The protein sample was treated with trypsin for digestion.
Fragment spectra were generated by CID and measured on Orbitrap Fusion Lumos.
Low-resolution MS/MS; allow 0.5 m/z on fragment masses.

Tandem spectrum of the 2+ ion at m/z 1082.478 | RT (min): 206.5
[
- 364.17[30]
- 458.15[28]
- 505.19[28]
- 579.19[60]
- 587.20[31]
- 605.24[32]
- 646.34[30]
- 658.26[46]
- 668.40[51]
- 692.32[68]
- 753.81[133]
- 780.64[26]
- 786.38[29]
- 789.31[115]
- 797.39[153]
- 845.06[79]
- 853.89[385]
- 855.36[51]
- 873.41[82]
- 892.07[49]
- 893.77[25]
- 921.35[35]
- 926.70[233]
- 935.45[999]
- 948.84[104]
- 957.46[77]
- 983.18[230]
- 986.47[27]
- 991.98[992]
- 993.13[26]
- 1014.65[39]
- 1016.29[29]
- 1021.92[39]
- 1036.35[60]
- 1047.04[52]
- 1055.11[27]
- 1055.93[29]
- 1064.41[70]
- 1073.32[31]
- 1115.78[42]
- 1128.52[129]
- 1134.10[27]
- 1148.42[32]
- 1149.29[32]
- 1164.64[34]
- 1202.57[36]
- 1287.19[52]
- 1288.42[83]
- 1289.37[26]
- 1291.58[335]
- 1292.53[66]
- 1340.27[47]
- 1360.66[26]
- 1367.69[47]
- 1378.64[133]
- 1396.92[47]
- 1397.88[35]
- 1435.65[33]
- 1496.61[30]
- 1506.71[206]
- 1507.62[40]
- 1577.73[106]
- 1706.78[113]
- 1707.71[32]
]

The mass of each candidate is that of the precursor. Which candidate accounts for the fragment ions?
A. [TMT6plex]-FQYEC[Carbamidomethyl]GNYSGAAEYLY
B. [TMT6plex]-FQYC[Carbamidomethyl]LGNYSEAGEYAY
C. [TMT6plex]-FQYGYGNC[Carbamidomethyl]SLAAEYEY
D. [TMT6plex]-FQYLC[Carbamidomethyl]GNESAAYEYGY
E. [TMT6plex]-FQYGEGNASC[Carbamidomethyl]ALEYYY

Option A, [TMT6plex]-FQYEC[Carbamidomethyl]GNYSGAAEYLY.

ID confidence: 99%
Peak labels: 458.15 (y3); 505.19 (b2); 587.20 (y4); 658.26 (y5); 668.40 (b3); 786.38 (y7); 797.39 (b4); 855.36 (y8-18); 873.41 (y8); 957.46 (b5); 986.47 (a6); 1128.52 (b7); 1291.58 (b8); 1292.53 (b8 13C); 1360.66 (b9-18); 1367.69 (y12); 1378.64 (b9); 1435.65 (b10); 1496.61 (y13); 1506.71 (b11); 1507.62 (b11 13C); 1577.73 (b12); 1706.78 (b13); 1707.71 (b13 13C)